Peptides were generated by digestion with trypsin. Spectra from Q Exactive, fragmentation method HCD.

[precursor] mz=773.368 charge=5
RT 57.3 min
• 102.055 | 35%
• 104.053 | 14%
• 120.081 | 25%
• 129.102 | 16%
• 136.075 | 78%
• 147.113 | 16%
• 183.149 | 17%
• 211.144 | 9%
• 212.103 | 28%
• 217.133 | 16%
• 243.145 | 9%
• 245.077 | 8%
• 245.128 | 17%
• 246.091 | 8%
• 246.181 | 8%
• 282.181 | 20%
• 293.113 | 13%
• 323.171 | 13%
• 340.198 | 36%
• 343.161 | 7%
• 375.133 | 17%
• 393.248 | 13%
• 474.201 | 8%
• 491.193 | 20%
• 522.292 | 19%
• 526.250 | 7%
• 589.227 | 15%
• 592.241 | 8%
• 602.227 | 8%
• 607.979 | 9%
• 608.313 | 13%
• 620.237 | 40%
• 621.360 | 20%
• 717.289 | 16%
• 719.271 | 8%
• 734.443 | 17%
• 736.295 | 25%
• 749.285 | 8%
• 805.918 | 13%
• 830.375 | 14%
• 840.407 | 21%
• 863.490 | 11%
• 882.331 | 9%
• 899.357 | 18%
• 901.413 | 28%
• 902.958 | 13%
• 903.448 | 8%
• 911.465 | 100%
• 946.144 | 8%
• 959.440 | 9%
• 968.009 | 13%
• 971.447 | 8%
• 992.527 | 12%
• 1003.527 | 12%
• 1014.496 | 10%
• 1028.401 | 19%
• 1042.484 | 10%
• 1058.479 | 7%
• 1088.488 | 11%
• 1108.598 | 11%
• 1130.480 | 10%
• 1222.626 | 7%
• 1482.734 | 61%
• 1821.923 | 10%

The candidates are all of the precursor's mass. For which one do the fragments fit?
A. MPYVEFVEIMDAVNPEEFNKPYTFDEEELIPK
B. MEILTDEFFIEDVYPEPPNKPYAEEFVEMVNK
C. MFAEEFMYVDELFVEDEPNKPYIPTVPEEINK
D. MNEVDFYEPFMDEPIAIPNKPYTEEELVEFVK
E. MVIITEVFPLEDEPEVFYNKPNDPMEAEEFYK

MNEVDFYEPFMDEPIAIPNKPYTEEELVEFVK, option D. A count of matched b and y ions gives 1 for A, 1 for B, 1 for C, 24 for D and 1 for E.

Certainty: very high
Explained peaks: 102.06 immonium E, 104.05 immonium M, 120.08 immonium F, 129.10 y1-H2O, 136.08 immonium Y, 147.11 y1, 183.15 internal PI-CO, 211.14 internal PI, 212.10 internal PN, 217.13 internal PF-CO, 243.15 internal NK, 245.08 internal DE, 245.13 internal PF, 246.09 b2, 246.18 y2, 282.18 internal PIA, 293.11 internal YE, 340.20 internal PNK, 343.16 internal NEV, 375.13 b3, 393.25 y3, 474.20 b4, 491.19 internal PFMD, 522.29 y4, 589.23 b5, 607.98 y15^3+, 608.31 y15^3+ 13C, 620.24 internal PFMDE, 621.36 y5, 717.29 internal PFMDEP, 719.27 b6-NH3, 734.44 y6, 736.30 b6, 805.92 y13^2+, 863.49 y7, 882.33 b7-NH3, 899.36 b7, 902.96 y15-NH3^2+, 911.47 y15^2+, 968.01 y16^2+, 992.53 y8, 1003.53 y17^2+, 1028.40 b8, 1108.60 y19^2+, 1222.63 y10, 1482.73 y12, 1821.92 y15